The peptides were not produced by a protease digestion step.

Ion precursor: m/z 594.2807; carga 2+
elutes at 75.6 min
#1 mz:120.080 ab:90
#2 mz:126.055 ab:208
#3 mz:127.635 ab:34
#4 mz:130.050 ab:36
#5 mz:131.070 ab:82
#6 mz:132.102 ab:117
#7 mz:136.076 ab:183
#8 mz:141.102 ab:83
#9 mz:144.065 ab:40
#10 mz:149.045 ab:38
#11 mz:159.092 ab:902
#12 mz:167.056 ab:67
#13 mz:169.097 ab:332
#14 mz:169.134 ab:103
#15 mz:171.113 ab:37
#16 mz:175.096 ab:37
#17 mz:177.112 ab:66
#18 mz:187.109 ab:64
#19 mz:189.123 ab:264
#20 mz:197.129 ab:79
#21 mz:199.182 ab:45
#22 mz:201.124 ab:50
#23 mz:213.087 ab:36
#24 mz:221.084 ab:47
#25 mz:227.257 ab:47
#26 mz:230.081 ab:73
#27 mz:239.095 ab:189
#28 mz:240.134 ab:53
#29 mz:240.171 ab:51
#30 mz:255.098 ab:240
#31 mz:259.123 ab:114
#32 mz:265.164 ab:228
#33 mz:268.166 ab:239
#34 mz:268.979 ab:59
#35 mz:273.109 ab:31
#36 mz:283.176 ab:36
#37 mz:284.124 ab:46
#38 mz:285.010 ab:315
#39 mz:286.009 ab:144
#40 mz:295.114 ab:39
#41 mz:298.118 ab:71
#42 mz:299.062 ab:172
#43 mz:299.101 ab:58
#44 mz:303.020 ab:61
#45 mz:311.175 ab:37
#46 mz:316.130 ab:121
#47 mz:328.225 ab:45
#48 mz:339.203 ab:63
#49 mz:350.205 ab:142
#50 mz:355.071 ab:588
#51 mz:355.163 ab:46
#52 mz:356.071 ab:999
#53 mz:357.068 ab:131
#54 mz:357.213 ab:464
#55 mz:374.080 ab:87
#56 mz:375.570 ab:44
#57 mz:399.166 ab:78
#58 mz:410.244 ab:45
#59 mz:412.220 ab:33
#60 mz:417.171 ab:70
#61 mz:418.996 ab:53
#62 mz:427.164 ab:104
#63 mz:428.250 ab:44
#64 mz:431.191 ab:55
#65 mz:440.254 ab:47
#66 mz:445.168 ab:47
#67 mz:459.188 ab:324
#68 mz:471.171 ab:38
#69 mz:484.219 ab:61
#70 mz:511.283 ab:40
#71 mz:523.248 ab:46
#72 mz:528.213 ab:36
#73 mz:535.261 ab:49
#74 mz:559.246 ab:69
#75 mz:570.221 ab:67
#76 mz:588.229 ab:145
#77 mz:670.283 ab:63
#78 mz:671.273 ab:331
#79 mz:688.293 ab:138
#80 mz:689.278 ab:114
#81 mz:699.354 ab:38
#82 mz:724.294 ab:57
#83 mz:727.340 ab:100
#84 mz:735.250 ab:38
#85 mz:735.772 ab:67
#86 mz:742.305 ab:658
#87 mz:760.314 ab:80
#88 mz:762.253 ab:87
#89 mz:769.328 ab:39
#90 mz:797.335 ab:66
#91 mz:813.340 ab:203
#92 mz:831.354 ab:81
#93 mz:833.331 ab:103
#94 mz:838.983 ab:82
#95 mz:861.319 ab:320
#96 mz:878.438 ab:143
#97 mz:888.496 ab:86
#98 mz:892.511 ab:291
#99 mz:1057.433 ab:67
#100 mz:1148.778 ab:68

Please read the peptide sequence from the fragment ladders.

In neutral form, the 2+ precursor at m/z 594.2807 has a mass of 1186.547 Da.

From the C-terminus, the y series, with water plus one proton (19.018) as its origin:
y2 189.123: +170.105 = perhaps A + V, or G + L/I (order unknown)
y4 357.213: +168.090 = perhaps A + P (order unknown)
y5 428.250: +71.037 = A
From the final y ion to the full peptide (MH+): 759.30 = an unassigned stretch

b ladder (N-terminus first), start = proton (1.007):
b1 144.065: +143.058 = T with the terminal +42.01
b2 273.109: +129.044 = E
b3 459.188: +186.079 = W
b4 588.229: +129.041 = E
b5 689.278: +101.049 = T
b6 760.314: +71.036 = A
b7 831.354: +71.040 = A

Putting the steps together: [Acetyl]-TEWETAA{168.090}{170.105}. This is not a full sequence.

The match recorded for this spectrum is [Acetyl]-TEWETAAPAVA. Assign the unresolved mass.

168.090: PA, 168.090 by calculation
170.105: VA, 170.106 by calculation
Peptide mass: 1186.551 Da (calculated).

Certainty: 99%
Annotated peaks: 159.09 -> immonium W, 742.31 -> b6-H2O, 357.21 -> y4, 671.27 -> b5-H2O, 459.19 -> b3, 189.12 -> y2, 255.10 -> b2-H2O, 268.17 -> internal PAV, 813.34 -> b7-H2O, 588.23 -> b4, 689.28 -> b5, 831.35 -> b7, 760.31 -> b6, 570.22 -> b4-H2O, 339.20 -> y4-H2O, 431.19 -> a3, 240.13 -> internal AAP, 428.25 -> y5, 144.07 -> b1, 171.11 -> y2-H2O, 273.11 -> b2